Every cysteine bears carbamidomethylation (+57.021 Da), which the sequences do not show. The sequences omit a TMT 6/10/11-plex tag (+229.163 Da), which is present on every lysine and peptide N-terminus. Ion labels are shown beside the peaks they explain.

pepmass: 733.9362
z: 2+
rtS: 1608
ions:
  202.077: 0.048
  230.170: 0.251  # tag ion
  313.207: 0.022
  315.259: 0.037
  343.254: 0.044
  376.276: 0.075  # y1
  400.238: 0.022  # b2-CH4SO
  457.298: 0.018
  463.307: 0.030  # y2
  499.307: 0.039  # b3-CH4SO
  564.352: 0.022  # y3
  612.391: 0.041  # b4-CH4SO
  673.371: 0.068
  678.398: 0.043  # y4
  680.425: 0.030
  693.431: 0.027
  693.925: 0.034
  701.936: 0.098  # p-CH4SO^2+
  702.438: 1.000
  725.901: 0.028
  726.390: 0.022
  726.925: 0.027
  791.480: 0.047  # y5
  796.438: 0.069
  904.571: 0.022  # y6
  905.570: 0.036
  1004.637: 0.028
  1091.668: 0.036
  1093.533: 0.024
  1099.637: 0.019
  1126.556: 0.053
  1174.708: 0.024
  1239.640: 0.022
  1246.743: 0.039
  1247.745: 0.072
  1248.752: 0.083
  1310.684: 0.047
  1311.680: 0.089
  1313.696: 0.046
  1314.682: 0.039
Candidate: M[Oxidation]SVILNTSK [very likely]
Formula: C58[13C]8H117N13[15N]2O19S; Mass error: -0.1 ppm; Share of listed intensity explained: 25%; Bonds covered: 6 of 8; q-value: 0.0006; Source protein: Magnesium-transporting ATPase, P-type 1 (mgtA, A0AAD0Z0D1); Neutral mass: 1465.858 Da
Another precursor seems to contribute: INTDGSFEK, 2+, precursor 734.91. Ions: b2 (457.298), b4 (673.371), y5 (796.438), b8 (1093.533), y8 (1126.556)

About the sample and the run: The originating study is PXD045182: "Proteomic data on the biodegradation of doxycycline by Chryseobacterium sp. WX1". Source organism: Chryseobacterium sp. P567. Recorded for this sample: strain: WX1; material: cells; time: 24 h; medium: doxycycline degradation medium. Proteolysis was carried out with trypsin. Instrument = Orbitrap Exploris 480; fragmentation = HCD.